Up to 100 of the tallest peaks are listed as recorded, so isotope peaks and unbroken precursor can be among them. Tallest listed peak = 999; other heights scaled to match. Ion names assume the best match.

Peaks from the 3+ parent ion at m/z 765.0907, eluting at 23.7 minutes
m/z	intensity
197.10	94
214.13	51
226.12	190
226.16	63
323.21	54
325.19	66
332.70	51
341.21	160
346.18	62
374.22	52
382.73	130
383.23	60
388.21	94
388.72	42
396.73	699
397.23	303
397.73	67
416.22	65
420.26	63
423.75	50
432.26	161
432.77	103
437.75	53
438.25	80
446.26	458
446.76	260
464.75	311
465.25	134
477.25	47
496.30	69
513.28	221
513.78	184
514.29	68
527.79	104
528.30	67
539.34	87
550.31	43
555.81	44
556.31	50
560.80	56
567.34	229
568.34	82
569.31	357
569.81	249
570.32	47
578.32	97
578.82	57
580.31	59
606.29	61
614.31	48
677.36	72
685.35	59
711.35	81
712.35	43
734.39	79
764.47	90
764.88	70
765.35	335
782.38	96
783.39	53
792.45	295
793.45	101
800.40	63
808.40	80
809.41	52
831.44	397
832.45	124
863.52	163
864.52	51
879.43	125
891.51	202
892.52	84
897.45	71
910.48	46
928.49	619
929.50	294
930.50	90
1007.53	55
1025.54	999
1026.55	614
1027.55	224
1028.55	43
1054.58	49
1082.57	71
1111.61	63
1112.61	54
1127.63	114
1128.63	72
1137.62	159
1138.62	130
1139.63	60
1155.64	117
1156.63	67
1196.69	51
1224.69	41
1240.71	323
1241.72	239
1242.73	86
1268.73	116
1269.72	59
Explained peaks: 197.10 b2-NH3 | 214.13 b2 | 226.12 int. PQ | 226.16 int. PK | 323.21 int. PPK | 325.19 int. PQV | 332.70 b6^2 | 388.21 b7-NH3^2 | 388.72 b7-NH3^2 13C | 396.73 b7^2 | 397.23 b7^2 13C | 397.73 b7^2 13C2 | 416.22 y7^2 | 420.26 int. PPPK | 437.75 b8-NH3^2 | 446.26 b8^2 | 446.76 b8^2 13C | 464.75 y8^2 | 465.25 y8^2 13C | 477.25 y4 | 496.30 b4 | 513.28 y9^2 | 513.78 y9^2 13C | 514.29 y9^2 13C2 | 527.79 b9^2 | 528.30 b9^2 13C | 539.34 a5 | 550.31 b5-NH3 | 567.34 b5 | 568.34 b5 13C | 569.31 b10-H2O^2 | 569.81 b10-H2O^2 13C | 570.32 b10-H2O^2 13C2 | 578.32 b10^2 | 578.82 b10^2 13C | 580.31 int. PPKEQ | 606.29 y5 | 677.36 int. PPPKEQ | 711.35 int. PPKEQM | 712.35 int. PPKEQM 13C | 734.39 y6 | 792.45 b7 | 793.45 b7 13C | 831.44 y7 | 832.45 y7 13C | 863.52 a8 | 864.52 a8 13C | 891.51 b8 | 892.52 b8 13C | 910.48 y8-H2O | 928.49 y8 | 929.50 y8 13C | 930.50 y8 13C2 | 1007.53 y9-H2O | 1025.54 y9 | 1026.55 y9 13C | 1027.55 y9 13C2 | 1028.55 y9 13C3 | 1054.58 b9 | 1127.63 a10 | 1128.63 a10 13C | 1137.62 b10-H2O | 1138.62 b10-H2O 13C | 1139.63 b10-H2O 13C2 | 1155.64 b10
Call: GRPK(cam)APQVYTIPPPKEQMAK
Estimated probability: 75%
Observed mass: 2292.250 Da

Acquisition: For digestion, trypsin was used. Fragmentation: HCD; instrument: Q Exactive.